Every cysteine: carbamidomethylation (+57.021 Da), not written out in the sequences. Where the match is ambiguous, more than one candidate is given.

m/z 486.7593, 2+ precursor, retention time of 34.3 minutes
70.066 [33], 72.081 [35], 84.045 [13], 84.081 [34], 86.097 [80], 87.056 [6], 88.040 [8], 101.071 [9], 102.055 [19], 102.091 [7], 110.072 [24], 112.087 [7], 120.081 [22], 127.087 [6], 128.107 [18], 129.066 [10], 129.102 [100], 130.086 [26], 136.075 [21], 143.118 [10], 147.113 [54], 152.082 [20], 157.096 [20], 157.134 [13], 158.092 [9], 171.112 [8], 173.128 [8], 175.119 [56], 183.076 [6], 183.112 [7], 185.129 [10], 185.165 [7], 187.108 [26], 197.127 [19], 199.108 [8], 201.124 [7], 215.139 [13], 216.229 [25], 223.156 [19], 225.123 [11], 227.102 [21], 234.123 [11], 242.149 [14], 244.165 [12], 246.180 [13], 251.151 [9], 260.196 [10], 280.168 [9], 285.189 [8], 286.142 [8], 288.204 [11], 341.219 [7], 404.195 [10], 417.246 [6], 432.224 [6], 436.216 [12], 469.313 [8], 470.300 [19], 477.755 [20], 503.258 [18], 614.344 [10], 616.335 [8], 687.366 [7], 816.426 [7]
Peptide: GVEALAQER (99%)
Calculated monoisotopic mass: 971.5036 Da
Mass error: +0.5 ppm
Explained intensity: 39%
Cleavages seen: 6 of 8
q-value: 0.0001
Source protein: L-fucose kinase (Fcsk, Q7TMC8)
Protein positions: 649-657
Protein's organism: Mus musculus
Measured neutral mass: 971.504 Da
Residues whose order the peaks leave open: G1-V2, Q7-E8
Fragment assignments:
70.066 [33] "?", 72.081 [35] "immonium V", 84.045 [13] "immonium E-H2O", 84.081 [34] "?", 86.097 [80] "immonium L/I", 87.056 [6] "?", 88.040 [8] "?", 101.071 [9] "immonium Q", 102.055 [19] "immonium E", 102.091 [7] "?", 110.072 [24] "?", 112.087 [7] "immonium R-NH3", 120.081 [22] "?", 127.087 [6] "?", 128.107 [18] "?", 129.066 [10] "?", 129.102 [100] "a2", 130.086 [26] "?", 136.075 [21] "?", 143.118 [10] "?", 147.113 [54] "?", 152.082 [20] "?", 157.096 [20] "b2", 157.134 [13] "?", 158.092 [9] "y1-NH3", 171.112 [8] "?", 173.128 [8] "?", 175.119 [56] "y1", 183.076 [6] "?", 183.112 [7] "?", 185.129 [10] "?", 185.165 [7] "?", 187.108 [26] "?", 197.127 [19] "?", 199.108 [8] "?", 201.124 [7] "?", 215.139 [13] "?", 216.229 [25] "?", 223.156 [19] "?", 225.123 [11] "?", 227.102 [21] "?", 234.123 [11] "?", 242.149 [14] "?", 244.165 [12] "?", 246.180 [13] "?", 251.151 [9] "?", 260.196 [10] "?", 280.168 [9] "?", 285.189 [8] "?", 286.142 [8] "b3", 288.204 [11] "?", 341.219 [7] "?", 404.195 [10] "?", 417.246 [6] "?", 432.224 [6] "y3", 436.216 [12] "?", 469.313 [8] "?", 470.300 [19] "?", 477.755 [20] "prec-H2O++", 503.258 [18] "y4", 614.344 [10] "?", 616.335 [8] "y5", 687.366 [7] "y6", 816.426 [7] "y7"

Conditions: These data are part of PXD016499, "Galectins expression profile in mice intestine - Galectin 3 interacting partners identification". The material is from Mus musculus. The sample: strain: C57BL/6; material: jejunum enterocytes. The sample was digested using trypsin. The spectra were recorded with HCD fragmentation.